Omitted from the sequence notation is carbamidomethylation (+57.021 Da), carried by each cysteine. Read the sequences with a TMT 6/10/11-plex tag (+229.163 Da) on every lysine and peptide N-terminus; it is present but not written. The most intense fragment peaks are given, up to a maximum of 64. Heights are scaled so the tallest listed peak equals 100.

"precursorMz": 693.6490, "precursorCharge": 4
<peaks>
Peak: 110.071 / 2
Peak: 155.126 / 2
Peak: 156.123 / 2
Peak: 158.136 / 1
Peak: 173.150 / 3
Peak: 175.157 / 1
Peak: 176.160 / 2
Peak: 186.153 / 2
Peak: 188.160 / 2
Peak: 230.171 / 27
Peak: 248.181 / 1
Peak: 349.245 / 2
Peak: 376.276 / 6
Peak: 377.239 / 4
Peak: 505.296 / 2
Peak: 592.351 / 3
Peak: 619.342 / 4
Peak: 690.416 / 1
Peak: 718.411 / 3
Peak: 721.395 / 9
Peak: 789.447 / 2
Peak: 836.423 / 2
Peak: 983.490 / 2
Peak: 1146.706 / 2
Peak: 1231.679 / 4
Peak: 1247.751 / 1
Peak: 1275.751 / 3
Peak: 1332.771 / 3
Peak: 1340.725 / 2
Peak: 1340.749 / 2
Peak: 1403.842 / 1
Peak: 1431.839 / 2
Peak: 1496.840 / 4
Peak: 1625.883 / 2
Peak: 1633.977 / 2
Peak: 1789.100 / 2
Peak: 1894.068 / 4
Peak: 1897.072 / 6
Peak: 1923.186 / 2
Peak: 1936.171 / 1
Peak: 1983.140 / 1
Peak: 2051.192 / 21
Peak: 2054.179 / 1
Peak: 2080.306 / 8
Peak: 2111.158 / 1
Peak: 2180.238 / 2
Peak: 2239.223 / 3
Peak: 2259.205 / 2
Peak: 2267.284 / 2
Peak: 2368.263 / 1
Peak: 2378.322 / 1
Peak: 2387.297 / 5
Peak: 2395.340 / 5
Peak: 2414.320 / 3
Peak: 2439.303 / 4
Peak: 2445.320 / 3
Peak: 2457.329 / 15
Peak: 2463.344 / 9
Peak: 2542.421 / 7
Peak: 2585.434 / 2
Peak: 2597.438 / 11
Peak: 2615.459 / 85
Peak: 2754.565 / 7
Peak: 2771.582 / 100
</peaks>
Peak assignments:
376.276 y1 +K
592.351 y3 +SE
721.395 y4 +E
836.423 y5 +D
983.490 y6 +F
1340.749 y7 +K
1496.840 y9 +GV
1625.883 y10 +E
1983.140 y11 +K
2054.179 y12 +A
2395.340 y15 +QNV
377.239 b1 +F
505.296 b2 +Q
619.342 b3 +N
718.411 b4 +V
789.447 b5 +A
1146.706 b6 +K
1275.751 b7 +E
1332.771 b8 +G
1431.839 b9 +V
1789.100 b10 +K
1936.171 b11 +F
2051.192 b12 +D
2180.238 b13 +E
2267.284 b14 +S
349.245 a1
690.416 a4
1247.751 a7
1403.842 a9
2771.582 parent
230.171 whole tag
Rank 1: FQNVAKEGVKFDESEK (prob. 99%)
Monoisotopic mass: 2770.5677 Da
Precursor error: -0.3 ppm
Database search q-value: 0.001
From protein: Endoplasmin (HSP90B1, P14625)
Species: Homo sapiens
Precursor neutral mass: 2770.567 Da

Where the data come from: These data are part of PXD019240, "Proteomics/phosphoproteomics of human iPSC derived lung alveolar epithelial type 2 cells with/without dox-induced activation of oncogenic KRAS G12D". The sample was obtained from Homo sapiens. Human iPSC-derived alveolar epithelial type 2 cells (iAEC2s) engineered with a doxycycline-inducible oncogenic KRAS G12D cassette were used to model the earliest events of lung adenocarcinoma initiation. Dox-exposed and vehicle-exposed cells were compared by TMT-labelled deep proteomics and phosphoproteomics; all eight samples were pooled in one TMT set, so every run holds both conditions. Conditions of this sample: strain: iPSC line with NKX2-1 GFP and SFTPC tdTomato reporters; material: iPSC-derived alveolar epithelial type 2 cells; genotype: doxycycline-inducible KRAS G12D in AAVS1; extract: whole proteome; tmt mix: doxycycline vs vehicle. The proteins were cleaved with trypsin. MS/MS acquired on Q Exactive HF-X. Where isotope peaks gave a fragment's charge, it was converted to its singly charged m/z.